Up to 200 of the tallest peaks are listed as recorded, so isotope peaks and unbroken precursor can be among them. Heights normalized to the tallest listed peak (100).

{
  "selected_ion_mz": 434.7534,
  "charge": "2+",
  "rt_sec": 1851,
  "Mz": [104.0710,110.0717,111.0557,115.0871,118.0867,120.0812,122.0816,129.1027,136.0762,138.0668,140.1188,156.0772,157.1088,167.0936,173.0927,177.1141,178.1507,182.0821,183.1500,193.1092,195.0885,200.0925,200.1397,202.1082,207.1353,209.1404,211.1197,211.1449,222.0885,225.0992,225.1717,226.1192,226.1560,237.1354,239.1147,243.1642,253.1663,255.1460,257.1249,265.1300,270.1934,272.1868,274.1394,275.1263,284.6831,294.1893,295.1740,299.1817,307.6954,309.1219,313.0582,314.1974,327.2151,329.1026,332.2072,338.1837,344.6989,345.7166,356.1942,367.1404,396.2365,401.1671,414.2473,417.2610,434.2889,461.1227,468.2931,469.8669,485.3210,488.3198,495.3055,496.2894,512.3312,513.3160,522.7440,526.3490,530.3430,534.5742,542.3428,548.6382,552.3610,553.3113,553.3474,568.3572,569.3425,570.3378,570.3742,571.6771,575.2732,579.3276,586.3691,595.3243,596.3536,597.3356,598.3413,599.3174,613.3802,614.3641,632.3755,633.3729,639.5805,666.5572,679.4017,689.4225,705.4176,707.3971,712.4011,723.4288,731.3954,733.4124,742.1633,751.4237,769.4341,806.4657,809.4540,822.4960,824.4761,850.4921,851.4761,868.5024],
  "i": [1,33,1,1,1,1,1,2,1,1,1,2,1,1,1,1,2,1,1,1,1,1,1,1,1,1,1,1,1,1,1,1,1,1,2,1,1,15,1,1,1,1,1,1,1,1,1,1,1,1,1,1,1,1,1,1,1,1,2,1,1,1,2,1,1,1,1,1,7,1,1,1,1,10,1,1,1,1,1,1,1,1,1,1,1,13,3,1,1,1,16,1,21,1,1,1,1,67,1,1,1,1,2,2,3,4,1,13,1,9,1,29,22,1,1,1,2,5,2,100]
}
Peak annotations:
m/z 118.0867: y1
m/z 255.1460: y2
m/z 356.1942: y3
m/z 599.3174: y6
m/z 712.4011: y7
m/z 270.1934: b2
m/z 327.2151: b3
m/z 414.2473: b4
m/z 513.3160: b5
m/z 614.3641: b6
m/z 751.4237: b7
m/z 237.1354: y2-H2O
m/z 338.1837: y3-H2O
m/z 253.1663: b2-NH3
m/z 396.2365: b4-H2O
m/z 495.3055: b5-H2O
m/z 496.2894: b5-NH3
m/z 596.3536: b6-H2O
m/z 597.3356: b6-NH3
m/z 733.4124: b7-H2O
m/z 485.3210: a5
m/z 586.3691: a6
m/z 723.4288: a7
m/z 868.5024: parent
m/z 211.1197: int. TH-CO
m/z 239.1147: int. TH
m/z 110.0717: imm(H)
m/z 598.3413: b6-NH3 isotope
Candidate: RLGSVTHV
Probability correct: 98%
Formula: C37H65N13O11
Calculated monoisotopic mass: 867.4926 Da
Error: -0.5 ppm
Protein's organism: Homo sapiens
Order not shown by the fragments: none

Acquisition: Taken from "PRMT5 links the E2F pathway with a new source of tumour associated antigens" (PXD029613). Sample from Homo sapiens. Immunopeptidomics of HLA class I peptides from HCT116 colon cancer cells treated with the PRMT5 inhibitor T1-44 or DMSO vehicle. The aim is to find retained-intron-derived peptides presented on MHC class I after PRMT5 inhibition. Conditions of this sample: strain: HCT116; material: colon cancer cells. No protease digestion was performed before the peptides were measured. The instrument used was Orbitrap Fusion Lumos.